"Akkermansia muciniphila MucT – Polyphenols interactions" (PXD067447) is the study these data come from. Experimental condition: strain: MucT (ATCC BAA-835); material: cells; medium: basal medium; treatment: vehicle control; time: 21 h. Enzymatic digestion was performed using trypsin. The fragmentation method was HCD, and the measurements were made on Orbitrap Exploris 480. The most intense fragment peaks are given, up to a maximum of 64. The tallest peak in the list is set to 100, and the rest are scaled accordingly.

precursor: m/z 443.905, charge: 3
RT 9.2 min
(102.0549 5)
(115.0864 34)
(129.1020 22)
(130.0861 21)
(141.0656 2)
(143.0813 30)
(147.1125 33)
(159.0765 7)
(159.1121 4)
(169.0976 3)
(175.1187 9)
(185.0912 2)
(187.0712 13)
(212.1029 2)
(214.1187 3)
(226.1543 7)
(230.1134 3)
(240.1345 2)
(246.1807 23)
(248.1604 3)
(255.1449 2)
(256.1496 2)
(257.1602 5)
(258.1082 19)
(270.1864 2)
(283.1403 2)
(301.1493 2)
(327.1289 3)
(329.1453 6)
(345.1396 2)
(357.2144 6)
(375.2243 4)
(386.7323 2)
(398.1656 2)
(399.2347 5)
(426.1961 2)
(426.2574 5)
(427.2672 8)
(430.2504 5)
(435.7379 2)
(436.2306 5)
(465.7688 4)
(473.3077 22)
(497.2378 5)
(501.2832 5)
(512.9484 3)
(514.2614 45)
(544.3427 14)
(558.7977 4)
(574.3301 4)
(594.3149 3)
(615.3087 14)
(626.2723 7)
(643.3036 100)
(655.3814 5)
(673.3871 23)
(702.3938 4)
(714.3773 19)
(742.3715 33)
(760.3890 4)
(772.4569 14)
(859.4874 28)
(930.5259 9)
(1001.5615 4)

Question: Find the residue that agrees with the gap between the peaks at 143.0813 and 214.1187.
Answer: A gap of 71.0374 fits alanine (A), residue mass 71.0371.

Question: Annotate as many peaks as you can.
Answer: y1 (147.1125), y2 (248.1604), y4 (473.3077), y5 (544.3427), y6 (673.3871), y7 (772.4569), y7++ (386.7323), y8 (859.4874), y8++ (430.2504), y9 (930.5259), y9++ (465.7688), y10 (1001.5615), y10++ (501.2832), y11++ (558.7977), y12++ (594.3149), b2 (143.0813), b3 (214.1187), b4 (329.1453), y1-H2O (129.1020), y1-NH3 (130.0861), y6-H2O (655.3814), a2 (115.0864), a4 (301.1493), int AAS-H2O (212.1029), int AAS (230.1134), int AAD (258.1082), int DAAS (345.1396), imm. E (102.0549)

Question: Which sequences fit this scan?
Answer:
- AAADAASVEAPKTK [very strong]
Looks chimeric with: RLEDEVK, 2+, precursor 444.74. Ions: y2 (246.1807), y3 (375.2243), b3 (399.2347), b4 (514.2614), b5 (643.3036), b6 (742.3715)